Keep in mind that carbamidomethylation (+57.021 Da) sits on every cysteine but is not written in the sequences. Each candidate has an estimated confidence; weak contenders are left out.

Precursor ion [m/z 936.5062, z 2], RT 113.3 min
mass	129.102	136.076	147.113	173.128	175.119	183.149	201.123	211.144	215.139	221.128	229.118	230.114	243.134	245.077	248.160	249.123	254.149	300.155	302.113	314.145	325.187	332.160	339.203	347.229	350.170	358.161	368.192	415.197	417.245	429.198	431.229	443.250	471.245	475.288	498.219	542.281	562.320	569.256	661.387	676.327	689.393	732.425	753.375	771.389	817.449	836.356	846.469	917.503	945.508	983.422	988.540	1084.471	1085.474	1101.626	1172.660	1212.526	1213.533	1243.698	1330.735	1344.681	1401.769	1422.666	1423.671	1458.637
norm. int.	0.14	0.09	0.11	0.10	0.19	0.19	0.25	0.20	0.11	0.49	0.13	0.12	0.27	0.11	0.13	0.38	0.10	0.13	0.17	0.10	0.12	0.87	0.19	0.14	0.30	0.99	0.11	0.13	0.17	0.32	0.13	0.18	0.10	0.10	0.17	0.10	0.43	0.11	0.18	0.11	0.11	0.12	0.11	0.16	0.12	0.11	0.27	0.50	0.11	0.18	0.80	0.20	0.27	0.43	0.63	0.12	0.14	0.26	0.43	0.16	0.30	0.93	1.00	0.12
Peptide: LEDIASAALAANAVSQVTK
Certainty: high, 99%
Molecular formula: C80H138N22O29 | Precursor mass error: -1.2 ppm | Matched intensity: 51% | Backbone bonds with an ion: 17 of 18 | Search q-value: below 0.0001 | Neutral mass: 1870.998 Da
Assigned peaks:
* 129.102 = y(1)-H2O
* 147.113 = y(1)
* 173.128 = int(VT-CO)
* 201.123 = int(VT)
* 215.139 = a(2)
* 229.118 = int(DI)
* 230.114 = int(ASA)
* 243.134 = b(2)
* 245.077 = int(ED)
* 248.160 = y(2)
* 300.155 = int(DIA)
* 347.229 = y(3)
* 358.161 = b(3)
* 429.198 = int(EDIA)
* 443.250 = a(4)
* 471.245 = b(4)
* 475.288 = y(4)
* 542.281 = b(5)
* 562.320 = y(5)
* 661.387 = y(6)
* 732.425 = y(7)
* 753.375 = b(8)-H2O
* 771.389 = b(8)
* 846.469 = y(8)
* 917.503 = y(9)
* 988.540 = y(10)
* 1101.626 = y(11)
* 1172.660 = y(12)
* 1243.698 = y(13)
* 1330.735 = y(14)
* 1401.769 = y(15)

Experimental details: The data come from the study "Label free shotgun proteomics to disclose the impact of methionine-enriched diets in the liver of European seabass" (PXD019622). Material from Dicentrarchus labrax was analysed. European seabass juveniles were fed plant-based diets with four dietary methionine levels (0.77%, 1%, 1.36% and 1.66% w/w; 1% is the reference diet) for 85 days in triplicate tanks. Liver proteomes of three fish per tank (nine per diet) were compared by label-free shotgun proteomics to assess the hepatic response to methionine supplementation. Recorded for this sample: material: liver; time: 85 days of feeding. Protein cleavage by trypsin. The instrument was Q Exactive.